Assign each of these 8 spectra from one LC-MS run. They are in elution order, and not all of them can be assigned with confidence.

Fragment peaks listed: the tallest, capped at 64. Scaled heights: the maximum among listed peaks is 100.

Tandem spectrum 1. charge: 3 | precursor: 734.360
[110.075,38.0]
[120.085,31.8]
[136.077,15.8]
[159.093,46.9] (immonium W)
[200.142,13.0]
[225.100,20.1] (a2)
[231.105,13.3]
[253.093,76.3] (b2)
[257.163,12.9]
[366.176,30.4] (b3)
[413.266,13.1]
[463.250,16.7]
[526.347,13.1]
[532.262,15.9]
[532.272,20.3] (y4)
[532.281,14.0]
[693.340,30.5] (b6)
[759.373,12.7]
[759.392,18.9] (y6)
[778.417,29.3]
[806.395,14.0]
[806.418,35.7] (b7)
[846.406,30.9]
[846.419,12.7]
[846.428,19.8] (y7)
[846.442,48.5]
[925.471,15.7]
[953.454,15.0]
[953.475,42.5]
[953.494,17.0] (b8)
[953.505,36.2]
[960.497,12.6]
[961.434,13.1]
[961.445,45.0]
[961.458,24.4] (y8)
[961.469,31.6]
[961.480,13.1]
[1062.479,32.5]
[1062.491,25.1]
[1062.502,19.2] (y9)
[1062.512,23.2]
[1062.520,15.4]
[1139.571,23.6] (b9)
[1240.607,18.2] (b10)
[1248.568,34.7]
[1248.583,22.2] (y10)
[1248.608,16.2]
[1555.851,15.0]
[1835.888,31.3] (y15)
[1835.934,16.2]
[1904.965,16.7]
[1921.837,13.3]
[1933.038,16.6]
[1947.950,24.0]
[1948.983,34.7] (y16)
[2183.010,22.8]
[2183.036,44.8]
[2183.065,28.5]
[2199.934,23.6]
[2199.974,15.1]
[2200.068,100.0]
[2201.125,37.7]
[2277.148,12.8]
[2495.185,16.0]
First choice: DHLGRNIFWTDSNLDRIE
How sure: 99%

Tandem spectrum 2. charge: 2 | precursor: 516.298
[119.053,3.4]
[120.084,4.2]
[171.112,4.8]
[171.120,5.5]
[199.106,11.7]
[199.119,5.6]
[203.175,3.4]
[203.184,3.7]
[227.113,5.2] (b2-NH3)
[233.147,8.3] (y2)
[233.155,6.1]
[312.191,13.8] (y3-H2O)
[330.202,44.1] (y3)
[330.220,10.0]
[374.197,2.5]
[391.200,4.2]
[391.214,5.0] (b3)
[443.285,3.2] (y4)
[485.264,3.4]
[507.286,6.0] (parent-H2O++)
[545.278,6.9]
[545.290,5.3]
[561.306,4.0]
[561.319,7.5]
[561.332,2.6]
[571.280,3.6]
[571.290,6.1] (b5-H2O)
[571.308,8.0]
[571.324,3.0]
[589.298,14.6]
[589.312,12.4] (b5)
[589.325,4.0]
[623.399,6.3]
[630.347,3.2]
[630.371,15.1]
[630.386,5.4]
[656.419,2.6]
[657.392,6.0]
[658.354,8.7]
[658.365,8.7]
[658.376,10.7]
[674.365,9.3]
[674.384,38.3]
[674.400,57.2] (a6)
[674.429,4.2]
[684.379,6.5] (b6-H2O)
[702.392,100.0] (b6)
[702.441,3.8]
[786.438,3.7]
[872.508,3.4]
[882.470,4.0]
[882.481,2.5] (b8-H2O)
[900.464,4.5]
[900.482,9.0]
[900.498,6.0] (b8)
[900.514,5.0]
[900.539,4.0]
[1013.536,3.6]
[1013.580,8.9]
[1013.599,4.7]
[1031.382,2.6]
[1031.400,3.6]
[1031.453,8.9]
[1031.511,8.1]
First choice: RSFPTLPTL
How sure: 95%

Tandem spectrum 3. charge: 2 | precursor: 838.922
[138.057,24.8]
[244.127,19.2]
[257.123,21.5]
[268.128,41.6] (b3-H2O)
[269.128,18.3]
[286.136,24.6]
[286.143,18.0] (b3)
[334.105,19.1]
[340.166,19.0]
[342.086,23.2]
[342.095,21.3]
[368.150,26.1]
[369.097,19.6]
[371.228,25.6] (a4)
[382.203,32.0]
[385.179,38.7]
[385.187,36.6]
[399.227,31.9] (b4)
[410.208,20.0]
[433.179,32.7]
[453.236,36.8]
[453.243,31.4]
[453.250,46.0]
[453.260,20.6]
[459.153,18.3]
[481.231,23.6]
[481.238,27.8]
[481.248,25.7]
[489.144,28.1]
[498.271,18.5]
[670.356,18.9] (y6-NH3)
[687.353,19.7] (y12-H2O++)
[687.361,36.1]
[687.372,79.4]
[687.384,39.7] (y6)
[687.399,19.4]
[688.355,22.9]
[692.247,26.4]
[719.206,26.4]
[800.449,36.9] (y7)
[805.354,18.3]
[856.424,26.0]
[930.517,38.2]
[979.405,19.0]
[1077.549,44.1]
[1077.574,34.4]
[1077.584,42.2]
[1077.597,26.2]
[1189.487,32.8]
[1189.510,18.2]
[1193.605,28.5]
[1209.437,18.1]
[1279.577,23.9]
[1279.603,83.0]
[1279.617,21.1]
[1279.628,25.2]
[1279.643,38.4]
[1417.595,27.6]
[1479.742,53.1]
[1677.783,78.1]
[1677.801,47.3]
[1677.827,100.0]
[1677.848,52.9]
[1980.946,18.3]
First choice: TPSISDFEIPTSNIR
How sure: 90%

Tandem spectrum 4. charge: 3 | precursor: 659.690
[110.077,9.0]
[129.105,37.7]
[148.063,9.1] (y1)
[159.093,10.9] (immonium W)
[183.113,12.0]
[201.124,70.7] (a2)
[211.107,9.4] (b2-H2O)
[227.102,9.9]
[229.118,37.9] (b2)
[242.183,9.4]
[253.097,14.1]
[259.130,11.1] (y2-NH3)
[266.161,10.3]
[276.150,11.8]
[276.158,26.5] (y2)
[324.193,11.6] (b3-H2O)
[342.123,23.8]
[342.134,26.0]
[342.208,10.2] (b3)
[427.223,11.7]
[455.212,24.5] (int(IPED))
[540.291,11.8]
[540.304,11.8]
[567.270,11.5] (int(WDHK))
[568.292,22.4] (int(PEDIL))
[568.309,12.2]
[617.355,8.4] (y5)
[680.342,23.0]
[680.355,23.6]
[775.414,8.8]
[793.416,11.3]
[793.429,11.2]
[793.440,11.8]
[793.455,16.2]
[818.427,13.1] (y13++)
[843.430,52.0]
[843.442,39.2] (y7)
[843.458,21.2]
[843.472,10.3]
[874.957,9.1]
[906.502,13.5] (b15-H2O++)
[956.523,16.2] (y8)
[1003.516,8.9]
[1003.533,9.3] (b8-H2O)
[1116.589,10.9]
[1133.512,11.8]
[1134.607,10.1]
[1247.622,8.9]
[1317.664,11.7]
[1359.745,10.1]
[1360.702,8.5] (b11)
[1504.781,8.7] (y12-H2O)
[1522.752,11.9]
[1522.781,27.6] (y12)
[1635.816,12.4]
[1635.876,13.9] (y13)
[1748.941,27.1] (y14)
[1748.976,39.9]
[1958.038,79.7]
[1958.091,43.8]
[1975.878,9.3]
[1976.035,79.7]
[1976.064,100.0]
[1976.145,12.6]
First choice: EVILWDHKIPEDILKE
How sure: 99%

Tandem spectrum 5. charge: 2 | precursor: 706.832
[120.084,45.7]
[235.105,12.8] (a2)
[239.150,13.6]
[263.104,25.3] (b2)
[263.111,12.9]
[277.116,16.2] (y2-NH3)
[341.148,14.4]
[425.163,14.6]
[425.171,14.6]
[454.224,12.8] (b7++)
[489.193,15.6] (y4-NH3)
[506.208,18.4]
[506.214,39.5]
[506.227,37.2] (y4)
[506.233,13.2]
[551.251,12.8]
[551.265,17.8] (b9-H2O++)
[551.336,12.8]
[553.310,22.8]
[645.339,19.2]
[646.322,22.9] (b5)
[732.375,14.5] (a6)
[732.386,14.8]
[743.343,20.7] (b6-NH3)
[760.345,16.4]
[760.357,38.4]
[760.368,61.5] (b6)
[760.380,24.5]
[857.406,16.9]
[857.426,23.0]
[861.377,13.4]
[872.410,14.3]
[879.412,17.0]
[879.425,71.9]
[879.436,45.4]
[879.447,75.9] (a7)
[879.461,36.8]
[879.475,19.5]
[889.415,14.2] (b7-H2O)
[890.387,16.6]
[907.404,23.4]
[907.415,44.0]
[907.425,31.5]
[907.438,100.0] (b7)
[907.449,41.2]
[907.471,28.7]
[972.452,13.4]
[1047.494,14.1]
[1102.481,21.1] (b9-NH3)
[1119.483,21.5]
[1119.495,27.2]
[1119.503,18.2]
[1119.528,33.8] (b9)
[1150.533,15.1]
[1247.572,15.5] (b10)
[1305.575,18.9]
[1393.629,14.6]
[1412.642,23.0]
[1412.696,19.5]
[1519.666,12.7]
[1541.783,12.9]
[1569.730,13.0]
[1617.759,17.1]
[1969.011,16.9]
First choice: FDLNRNFPDQF
How sure: 95%

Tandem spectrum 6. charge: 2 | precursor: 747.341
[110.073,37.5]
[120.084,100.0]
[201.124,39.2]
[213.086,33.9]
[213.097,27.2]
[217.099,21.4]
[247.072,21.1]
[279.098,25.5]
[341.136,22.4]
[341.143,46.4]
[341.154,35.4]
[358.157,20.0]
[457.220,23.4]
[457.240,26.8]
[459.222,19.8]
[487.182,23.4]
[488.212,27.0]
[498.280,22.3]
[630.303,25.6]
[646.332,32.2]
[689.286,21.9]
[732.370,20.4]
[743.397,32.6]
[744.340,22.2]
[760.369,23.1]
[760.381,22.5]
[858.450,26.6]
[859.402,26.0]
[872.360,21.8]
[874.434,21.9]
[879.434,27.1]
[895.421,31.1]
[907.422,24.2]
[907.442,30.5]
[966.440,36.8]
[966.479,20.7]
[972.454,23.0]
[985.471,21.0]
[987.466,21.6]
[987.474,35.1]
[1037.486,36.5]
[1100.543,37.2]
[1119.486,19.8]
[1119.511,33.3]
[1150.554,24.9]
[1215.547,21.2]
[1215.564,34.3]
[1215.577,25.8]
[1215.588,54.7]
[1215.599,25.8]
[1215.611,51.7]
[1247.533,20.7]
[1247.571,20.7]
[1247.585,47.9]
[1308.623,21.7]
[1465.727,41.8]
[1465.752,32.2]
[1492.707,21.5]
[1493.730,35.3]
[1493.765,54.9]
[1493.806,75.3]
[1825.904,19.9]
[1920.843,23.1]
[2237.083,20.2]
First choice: no confident match

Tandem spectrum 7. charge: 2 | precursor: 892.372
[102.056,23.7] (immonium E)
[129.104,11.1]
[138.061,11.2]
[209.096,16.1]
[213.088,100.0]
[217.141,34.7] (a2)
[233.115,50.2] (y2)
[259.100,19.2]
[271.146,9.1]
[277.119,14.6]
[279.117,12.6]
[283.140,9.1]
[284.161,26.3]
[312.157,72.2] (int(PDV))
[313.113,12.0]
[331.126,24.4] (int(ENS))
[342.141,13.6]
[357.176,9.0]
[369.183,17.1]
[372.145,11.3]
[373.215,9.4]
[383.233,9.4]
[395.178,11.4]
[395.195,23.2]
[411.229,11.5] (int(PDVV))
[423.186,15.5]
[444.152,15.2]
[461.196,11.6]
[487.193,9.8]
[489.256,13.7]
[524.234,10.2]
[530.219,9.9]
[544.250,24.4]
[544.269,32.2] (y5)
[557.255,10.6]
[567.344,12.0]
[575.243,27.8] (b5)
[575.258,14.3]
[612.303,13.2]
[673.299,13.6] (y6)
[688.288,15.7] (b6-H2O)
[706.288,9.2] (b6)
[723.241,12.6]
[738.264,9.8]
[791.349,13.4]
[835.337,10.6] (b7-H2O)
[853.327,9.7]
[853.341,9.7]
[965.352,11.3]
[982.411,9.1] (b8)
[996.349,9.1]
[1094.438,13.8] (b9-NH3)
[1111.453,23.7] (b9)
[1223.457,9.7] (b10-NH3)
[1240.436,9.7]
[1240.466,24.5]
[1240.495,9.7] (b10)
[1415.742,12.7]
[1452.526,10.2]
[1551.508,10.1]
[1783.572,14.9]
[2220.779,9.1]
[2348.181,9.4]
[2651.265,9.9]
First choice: MIENSMFEEEPDVVD
How sure: 90%

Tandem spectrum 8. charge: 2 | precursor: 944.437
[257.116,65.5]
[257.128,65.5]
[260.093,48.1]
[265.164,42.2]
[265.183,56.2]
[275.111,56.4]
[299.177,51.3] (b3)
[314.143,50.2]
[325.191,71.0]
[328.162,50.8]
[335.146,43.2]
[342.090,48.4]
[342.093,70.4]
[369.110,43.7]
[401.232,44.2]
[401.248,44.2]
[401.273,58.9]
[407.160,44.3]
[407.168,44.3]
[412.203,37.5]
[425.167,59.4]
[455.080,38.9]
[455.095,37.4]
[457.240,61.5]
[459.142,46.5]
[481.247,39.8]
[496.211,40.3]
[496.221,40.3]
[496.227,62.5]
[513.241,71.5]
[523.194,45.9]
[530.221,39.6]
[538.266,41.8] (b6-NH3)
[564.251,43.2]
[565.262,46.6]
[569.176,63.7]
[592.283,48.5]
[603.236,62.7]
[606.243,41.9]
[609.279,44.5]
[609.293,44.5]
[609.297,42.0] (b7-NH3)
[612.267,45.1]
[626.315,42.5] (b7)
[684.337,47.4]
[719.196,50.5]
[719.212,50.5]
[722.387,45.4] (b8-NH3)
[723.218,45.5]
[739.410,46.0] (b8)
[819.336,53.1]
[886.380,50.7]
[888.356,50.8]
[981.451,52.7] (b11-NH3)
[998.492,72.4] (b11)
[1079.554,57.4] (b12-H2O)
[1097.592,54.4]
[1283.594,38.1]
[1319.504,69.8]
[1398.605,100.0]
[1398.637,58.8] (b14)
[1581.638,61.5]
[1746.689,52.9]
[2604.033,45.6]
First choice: IQGAANALSGDVWDIDNE
How sure: 90%

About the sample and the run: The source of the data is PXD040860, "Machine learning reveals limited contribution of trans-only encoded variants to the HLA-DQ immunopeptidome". Source species: Homo sapiens. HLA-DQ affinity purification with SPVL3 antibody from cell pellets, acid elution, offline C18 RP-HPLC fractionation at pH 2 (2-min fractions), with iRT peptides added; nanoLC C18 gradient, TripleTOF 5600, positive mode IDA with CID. Digestion protocol: none (no protease). MS used: TripleTOF 5600.